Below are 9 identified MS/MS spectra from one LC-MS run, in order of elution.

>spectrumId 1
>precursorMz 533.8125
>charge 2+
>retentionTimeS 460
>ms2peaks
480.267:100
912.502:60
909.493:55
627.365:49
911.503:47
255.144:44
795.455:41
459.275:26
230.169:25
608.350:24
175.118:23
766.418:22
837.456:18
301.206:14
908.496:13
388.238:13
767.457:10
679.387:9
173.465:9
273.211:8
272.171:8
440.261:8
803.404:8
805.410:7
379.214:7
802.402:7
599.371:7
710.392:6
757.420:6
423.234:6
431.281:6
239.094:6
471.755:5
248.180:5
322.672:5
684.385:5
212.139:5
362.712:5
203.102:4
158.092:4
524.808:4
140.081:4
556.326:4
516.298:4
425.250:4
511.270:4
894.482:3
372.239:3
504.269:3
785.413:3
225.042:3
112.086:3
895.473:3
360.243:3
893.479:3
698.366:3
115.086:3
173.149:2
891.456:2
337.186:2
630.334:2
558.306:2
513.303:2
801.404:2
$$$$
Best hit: (+229.16)-ASAPAPAPR, 99%
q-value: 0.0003; Species: Chaetomium thermophilum
Peak annotations: 112.086: imm R-17 | 158.092: y1-17 | 175.118: y1 | 230.169: tag ion | 255.144: y2-17 | 272.171: y2 | 273.211: a1 | 301.206: b1 | 337.186: int APAP | 360.243: a2 | 388.238: b2 | 423.234: y4-17 | 431.281: a3 | 440.261: y4 | 459.275: b3 | 524.808: prec-18^2 | 556.326: b4 | 599.371: a5 | 608.350: y6 | 627.365: b5 | 679.387: y7 | 766.418: y8 | 767.457: a7 | 795.455: b7

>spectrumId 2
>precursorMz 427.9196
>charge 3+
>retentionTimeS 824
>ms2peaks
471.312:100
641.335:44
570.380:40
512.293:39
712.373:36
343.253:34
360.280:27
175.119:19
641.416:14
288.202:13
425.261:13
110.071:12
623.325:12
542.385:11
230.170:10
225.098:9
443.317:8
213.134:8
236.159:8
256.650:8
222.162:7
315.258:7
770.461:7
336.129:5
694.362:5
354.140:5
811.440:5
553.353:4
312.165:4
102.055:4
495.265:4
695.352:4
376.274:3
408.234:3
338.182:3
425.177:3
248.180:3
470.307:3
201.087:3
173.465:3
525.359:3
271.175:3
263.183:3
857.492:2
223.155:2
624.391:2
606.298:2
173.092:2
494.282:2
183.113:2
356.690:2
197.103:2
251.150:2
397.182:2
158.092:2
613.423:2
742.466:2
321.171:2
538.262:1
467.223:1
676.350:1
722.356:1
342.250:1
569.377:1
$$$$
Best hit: (+229.16)-LQVAESHIR, 99%
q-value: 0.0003; Species: Chaetomium thermophilum
Peak annotations: 102.055: imm E | 110.071: imm H | 158.092: y1-17 | 173.092: int AE-28 | 175.119: y1 | 197.103: int SH-28 | 201.087: int AE | 213.134: y3^2 | 223.155: int HI-28 | 225.098: int SH | 230.170: tag ion | 251.150: int HI | 256.650: y4^2 | 271.175: y2-17 | 288.202: y2 | 312.165: y5-18^2 | 315.258: a1 | 321.171: y5^2 | 336.129: int ESH-18 | 338.182: int SHI | 343.253: b1 | 354.140: int ESH | 356.690: y6^2 | 408.234: y3-17 | 425.177: int AESH | 425.261: y3 | 443.317: a2 | 467.223: int ESHI | 471.312: b2 | 494.282: y4-18 | 495.265: y4-17 | 512.293: y4 | 542.385: a3 | 553.353: b3-17 | 570.380: b3 | 613.423: a4 | 623.325: y5-18 | 624.391: b4-17 | 641.335: y5 | 641.416: b4 | 694.362: y6-18 | 695.352: y6-17 | 712.373: y6 | 742.466: a5 | 770.461: b5 | 811.440: y7 | 857.492: b6

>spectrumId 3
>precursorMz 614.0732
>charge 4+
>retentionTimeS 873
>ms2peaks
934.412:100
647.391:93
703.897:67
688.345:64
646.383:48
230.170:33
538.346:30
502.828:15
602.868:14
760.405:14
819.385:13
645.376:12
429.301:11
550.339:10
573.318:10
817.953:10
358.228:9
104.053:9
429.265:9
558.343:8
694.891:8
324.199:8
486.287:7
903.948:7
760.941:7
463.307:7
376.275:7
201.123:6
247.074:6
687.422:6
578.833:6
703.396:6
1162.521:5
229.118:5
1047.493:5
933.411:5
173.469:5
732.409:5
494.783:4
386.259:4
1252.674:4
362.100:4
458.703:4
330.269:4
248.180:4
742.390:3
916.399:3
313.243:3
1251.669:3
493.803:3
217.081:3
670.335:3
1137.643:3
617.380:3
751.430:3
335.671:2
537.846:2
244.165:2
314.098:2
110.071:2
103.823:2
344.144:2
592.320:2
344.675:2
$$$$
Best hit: (+229.16)-QAGSDMDIDSEAK(+229.16)PSSK(+229.16), 99%
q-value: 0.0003; Species: Chaetomium thermophilum
Peak annotations: 104.053: imm M | 201.123: int DI-28 | 217.081: int SE | 229.118: int DI | 230.170: tag ion | 247.074: int DM | 324.199: y4^2 | 344.144: int DID | 358.228: b1 | 362.100: int DMD | 376.275: y1 | 429.265: b2 | 429.301: int AK(+229.16) | 463.307: y2 | 486.287: b3 | 502.828: y5^2 | 538.346: y6^2 | 550.339: y3 | 558.343: int EAK(+229.16) | 573.318: b4 | 602.868: y7^2 | 645.376: int SEAK(+229.16) | 646.383: y8^2 | 647.391: y4 | 670.335: b5-18 | 688.345: b5 | 694.891: y9-18^2 | 703.897: y9^2 | 751.430: y10-18^2 | 817.953: y11^2 | 819.385: b6 | 903.948: b13^2 | 916.399: b7-18 | 934.412: b7 | 1047.493: b8 | 1162.521: b9

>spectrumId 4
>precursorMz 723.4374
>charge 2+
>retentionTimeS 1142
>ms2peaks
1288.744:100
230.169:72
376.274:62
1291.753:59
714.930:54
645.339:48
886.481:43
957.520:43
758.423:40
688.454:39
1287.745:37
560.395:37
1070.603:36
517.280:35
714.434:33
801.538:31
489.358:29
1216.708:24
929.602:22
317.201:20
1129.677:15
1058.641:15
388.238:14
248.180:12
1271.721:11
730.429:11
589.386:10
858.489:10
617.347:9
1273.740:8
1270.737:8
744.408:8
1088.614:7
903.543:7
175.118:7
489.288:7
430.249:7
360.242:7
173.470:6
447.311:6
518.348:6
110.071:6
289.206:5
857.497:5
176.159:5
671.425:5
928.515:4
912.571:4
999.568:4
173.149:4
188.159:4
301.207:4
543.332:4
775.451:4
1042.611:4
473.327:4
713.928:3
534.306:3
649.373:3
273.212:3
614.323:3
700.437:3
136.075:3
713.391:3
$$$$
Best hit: (+229.16)-SAEQLQALK(+229.16), 99%
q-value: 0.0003; Species: Chaetomium thermophilum
Peak annotations: 230.169: tag ion | 289.206: a1 | 317.201: b1 | 360.242: a2 | 376.274: y1 | 388.238: b2 | 489.288: a3 | 489.358: y2 | 517.280: b3 | 560.395: y3 | 617.347: a4 | 645.339: b4 | 671.425: y4-17 | 688.454: y4 | 714.434: prec-18^2 | 714.930: prec-17^2 | 730.429: a5 | 758.423: b5 | 801.538: y5 | 858.489: a6 | 886.481: b6 | 912.571: y6-17 | 929.602: y6 | 957.520: b7 | 1042.611: a8 | 1058.641: y7 | 1070.603: b8 | 1129.677: y8

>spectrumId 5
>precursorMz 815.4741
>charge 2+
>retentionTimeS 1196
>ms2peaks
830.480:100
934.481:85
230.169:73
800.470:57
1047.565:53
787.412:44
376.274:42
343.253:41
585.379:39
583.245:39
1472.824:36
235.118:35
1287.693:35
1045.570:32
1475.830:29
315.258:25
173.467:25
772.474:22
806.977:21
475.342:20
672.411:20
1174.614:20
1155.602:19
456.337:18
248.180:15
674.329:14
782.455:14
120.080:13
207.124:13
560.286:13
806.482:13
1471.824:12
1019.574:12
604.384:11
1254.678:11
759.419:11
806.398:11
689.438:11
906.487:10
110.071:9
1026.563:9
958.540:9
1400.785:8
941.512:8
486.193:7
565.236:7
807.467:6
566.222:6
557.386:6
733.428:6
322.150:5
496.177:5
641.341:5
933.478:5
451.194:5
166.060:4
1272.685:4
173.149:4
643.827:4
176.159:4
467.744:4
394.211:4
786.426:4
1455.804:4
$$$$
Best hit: (+229.16)-ILESQPEEVK(+229.16), 99%
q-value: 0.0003; Species: Chaetomium thermophilum
Peak annotations: 230.169: tag ion | 315.258: a1 | 343.253: b1 | 376.274: y1 | 456.337: b2 | 475.342: y2 | 557.386: a3 | 585.379: b3 | 604.384: y3 | 672.411: b4 | 733.428: y4 | 772.474: a5 | 782.455: b5-18 | 800.470: b5 | 830.480: y5 | 941.512: y6-17 | 958.540: y6 | 1026.563: b7 | 1045.570: y7 | 1155.602: b8 | 1174.614: y8 | 1254.678: b9 | 1287.693: y9

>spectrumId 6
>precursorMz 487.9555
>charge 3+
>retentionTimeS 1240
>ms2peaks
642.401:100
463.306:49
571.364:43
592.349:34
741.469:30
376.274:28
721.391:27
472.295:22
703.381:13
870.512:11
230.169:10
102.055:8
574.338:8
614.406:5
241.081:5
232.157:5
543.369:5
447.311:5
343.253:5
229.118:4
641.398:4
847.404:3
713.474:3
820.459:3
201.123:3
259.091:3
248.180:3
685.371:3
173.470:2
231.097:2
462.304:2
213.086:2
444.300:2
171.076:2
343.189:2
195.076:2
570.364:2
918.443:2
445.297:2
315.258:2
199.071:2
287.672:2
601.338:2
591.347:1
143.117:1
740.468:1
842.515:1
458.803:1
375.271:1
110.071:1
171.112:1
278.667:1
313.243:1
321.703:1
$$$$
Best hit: (+229.16)-IEVAVEESK(+229.16), 99%
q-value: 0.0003; Species: Chaetomium thermophilum
Peak annotations: 102.055: imm E | 143.117: int VA-28 | 171.112: int VA | 201.123: int EV-28 | 229.118: int EV | 230.169: tag ion | 231.097: int EE-28 | 232.157: y2^2 | 241.081: int EE-18 | 259.091: int EE | 287.672: y3-18^2 | 315.258: a1 | 343.253: b1 | 376.274: y1 | 444.300: a2 | 445.297: y2-18 | 463.306: y2 | 472.295: b2 | 543.369: a3 | 571.364: b3 | 574.338: y3-18 | 592.349: y3 | 614.406: a4 | 642.401: b4 | 703.381: y4-18 | 713.474: a5 | 721.391: y4 | 741.469: b5 | 820.459: y5 | 842.515: a6 | 870.512: b6

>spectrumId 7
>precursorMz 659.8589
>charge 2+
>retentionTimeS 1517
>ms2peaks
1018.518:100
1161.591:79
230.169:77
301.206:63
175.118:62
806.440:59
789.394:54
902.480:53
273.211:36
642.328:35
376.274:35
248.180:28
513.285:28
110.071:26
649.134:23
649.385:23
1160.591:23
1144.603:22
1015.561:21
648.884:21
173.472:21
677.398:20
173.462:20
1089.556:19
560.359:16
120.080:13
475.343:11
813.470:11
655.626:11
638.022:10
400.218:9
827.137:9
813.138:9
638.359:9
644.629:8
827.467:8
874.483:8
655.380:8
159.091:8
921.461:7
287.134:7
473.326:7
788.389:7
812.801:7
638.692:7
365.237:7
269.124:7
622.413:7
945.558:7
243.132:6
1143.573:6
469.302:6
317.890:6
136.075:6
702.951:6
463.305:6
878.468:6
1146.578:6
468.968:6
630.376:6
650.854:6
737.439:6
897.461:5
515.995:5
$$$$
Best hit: (+229.16)-APDEFLLER, 90%
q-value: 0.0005; Species: Chaetomium thermophilum
Peak annotations: 120.080: imm F | 175.118: y1 | 230.169: tag ion | 243.132: int LE | 273.211: a1 | 287.134: y2-17 | 301.206: b1 | 400.218: y3-17 | 513.285: b3 | 642.328: b4 | 650.854: prec-18^2 | 677.398: y5 | 789.394: b5 | 806.440: y6 | 874.483: a6 | 902.480: b6 | 921.461: y7 | 1015.561: b7 | 1018.518: y8 | 1144.603: b8

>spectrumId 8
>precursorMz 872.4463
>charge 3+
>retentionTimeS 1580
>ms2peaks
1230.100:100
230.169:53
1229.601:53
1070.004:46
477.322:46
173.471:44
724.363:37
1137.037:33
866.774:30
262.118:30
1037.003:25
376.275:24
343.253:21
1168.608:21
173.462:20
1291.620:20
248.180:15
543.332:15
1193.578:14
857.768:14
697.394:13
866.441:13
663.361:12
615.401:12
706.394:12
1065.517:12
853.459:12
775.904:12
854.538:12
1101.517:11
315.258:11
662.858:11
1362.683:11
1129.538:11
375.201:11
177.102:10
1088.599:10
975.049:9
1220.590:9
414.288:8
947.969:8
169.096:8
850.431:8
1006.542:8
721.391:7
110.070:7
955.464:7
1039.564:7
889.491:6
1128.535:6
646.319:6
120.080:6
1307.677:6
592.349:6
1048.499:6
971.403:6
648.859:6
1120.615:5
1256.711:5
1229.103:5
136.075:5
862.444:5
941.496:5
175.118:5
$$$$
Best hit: (+229.16)-LAEYFSLDRPENTEEDTK(+229.16), 99%
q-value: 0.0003; Species: Chaetomium thermophilum
Peak annotations: 120.080: imm F | 136.075: imm Y | 230.169: tag ion | 315.258: a1 | 343.253: b1 | 376.275: y1 | 414.288: b2 | 477.322: y2 | 543.332: b3 | 592.349: y3 | 662.858: b9^2 | 663.361: b9^2 iso1 | 706.394: b4 | 721.391: y4 | 724.363: y10^2 | 775.904: b11^2 | 850.431: y5 | 853.459: b5 | 866.441: prec-18^3 | 866.774: prec-17^3 | 947.969: b14^2 | 955.464: y14^2 | 1037.003: y15^2 | 1048.499: y7-17 | 1065.517: y7 | 1070.004: b16^2 | 1101.517: y16^2 | 1128.535: y17-17^2 | 1137.037: y17^2 | 1168.608: b8 | 1291.620: y9 | 1307.677: b9-17

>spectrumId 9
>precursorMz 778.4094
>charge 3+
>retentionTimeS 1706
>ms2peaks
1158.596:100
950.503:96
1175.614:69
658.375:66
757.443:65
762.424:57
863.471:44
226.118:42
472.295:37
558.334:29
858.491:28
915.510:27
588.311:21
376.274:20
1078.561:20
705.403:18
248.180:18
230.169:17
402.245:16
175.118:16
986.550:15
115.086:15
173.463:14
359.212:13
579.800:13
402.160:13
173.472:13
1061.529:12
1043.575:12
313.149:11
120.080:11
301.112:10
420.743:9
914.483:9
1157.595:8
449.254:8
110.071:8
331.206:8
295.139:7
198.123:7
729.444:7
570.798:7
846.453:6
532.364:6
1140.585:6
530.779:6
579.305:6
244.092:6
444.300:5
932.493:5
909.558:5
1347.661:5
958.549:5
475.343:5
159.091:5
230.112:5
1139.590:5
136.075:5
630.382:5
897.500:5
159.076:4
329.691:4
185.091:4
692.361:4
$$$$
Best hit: (+229.16)-EIWVTGAGDPQSTGFGVAGVR, 99%
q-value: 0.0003; Species: Chaetomium thermophilum
Peak annotations: 120.080: imm F | 159.076: int TG | 159.091: imm W | 175.118: y1 | 198.123: int PQ-28 | 226.118: int PQ | 230.112: int TGA | 230.169: tag ion | 244.092: int AGD | 295.139: int PQS-18 | 301.112: int GAGD | 313.149: int PQS | 331.206: y3 | 359.212: b1 | 402.245: y4 | 444.300: a2 | 472.295: b2 | 530.779: y11-18^2 | 558.334: y6 | 579.305: y12-18^2 | 579.800: y12-17^2 | 588.311: y12^2 | 630.382: a3 | 658.375: b3 | 705.403: y7 | 729.444: a4 | 757.443: b4 | 762.424: y8 | 858.491: b5 | 863.471: y9 | 897.500: b6-18 | 915.510: b6 | 932.493: y10-18 | 950.503: y10 | 958.549: a7 | 986.550: b7 | 1043.575: b8 | 1061.529: y11-17 | 1078.561: y11 | 1140.585: b9-18 | 1157.595: y12-18 | 1158.596: b9 | 1175.614: y12 | 1347.661: y14

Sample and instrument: The sample is from Thermochaetoides thermophila. Sample conditions: strain: CGMCC 3.17990; material: mycelium; medium: CCM medium; time: 3 days growth; temperature: 30, 50 and 55 °C mixed in one TMT set; fraction: 7. Digestion was done with trypsin. How were the spectra acquired? On Q Exactive Plus, using HCD.